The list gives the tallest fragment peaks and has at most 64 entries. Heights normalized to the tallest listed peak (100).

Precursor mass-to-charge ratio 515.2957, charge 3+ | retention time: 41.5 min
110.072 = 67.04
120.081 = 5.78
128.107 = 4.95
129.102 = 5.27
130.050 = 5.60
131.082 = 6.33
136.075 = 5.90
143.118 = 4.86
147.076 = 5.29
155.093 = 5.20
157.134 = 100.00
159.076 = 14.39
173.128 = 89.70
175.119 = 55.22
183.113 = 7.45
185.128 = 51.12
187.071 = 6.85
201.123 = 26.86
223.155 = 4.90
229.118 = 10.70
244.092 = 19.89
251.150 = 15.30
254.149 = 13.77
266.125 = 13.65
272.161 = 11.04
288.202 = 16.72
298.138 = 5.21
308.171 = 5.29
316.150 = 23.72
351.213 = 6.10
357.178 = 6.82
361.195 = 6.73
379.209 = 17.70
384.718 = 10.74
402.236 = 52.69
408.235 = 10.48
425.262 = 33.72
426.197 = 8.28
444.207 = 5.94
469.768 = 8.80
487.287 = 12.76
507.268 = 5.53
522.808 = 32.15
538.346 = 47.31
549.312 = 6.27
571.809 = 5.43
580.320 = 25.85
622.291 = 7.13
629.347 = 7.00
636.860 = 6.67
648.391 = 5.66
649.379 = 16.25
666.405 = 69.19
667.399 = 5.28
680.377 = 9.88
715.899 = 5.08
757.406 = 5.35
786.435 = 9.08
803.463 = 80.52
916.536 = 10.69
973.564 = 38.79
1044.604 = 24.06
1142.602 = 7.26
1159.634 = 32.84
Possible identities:
* LASLDAGLHQLHIR (near certain, 99%)
Modified residues: none
Matched intensity: 89%
Backbone bonds with an ion: 12 of 13
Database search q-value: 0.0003
Protein match: C-type lectin domain family 11 member A (Clec11a, O88201)
Neutral mass: 1542.865 Da
Ion assignments:
y(1) 175.119
y(2) 288.202
y(3) 425.262
y(4) 538.346
y(5) 666.405
y(6) 803.463
y(6)^2 402.236
y(8) 973.564
y(8)^2 487.287
y(9) 1044.604
y(9)^2 522.808
y(10) 1159.634
y(10)^2 580.320
y(11)^2 636.860
y(12)^2 680.377
y(13)^2 715.899
b(2) 185.128
b(3) 272.161
y(3)-17 408.235
y(5)-17 649.379
y(6)-17 786.435
y(10)-17 1142.602
y(10)-17^2 571.809
b(3)-18 254.149
a(2) 157.134
AS-28 internal 131.082
AS internal 159.076
SL-28 internal 173.128
SL-18 internal 183.113
DA internal 187.071
SL internal 201.123
LH-28 internal 223.155
LD internal 229.118
DAG internal 244.092
LH internal 251.150
HQ internal 266.125
SLD-18 internal 298.138
GLH internal 308.171
SLD internal 316.150
LDAG internal 357.178
LHQ internal 379.209
immonium H 110.072

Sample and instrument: The sample is from Rattus rattus. Exploratory bottom-up proteomics of rat limb bones to see how post-mortem conditions affect bone protein decay over short forensic timescales. Whole carcasses and excised fleshed limbs were exposed on a plastic surface, and defleshed bones were buried in soil. Samples were retrieved at intervals over 28 weeks, with 0-week controls. Sample details: material: limb bone; extract: acid-insoluble guanidine hydrochloride extract. The digestion used trypsin. Measured on Q Exactive HF.